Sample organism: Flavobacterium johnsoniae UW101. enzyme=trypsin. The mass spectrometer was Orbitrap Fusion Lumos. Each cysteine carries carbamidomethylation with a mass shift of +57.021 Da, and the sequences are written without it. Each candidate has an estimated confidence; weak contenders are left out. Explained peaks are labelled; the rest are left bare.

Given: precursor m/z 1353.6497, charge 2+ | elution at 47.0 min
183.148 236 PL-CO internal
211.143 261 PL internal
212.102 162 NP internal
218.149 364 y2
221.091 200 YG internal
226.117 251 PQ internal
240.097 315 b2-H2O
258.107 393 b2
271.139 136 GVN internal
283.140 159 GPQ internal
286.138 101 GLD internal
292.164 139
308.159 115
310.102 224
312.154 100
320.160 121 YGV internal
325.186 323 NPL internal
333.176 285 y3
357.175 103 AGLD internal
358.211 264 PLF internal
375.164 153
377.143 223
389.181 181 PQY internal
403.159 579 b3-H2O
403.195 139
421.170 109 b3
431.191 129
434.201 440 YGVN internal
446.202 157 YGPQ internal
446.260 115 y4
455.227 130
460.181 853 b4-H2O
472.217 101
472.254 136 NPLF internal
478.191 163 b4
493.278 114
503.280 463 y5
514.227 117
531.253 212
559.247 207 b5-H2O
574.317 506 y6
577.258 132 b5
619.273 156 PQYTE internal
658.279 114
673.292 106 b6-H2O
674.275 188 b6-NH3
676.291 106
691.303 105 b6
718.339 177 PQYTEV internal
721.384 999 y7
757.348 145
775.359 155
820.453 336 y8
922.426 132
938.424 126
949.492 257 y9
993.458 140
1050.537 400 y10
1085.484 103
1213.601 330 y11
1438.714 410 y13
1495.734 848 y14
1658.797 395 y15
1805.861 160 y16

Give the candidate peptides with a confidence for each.
EQYGVNPLFYGPQYTEVFAGLDAK
Match confidence: confident, 99%
Not ruled out: none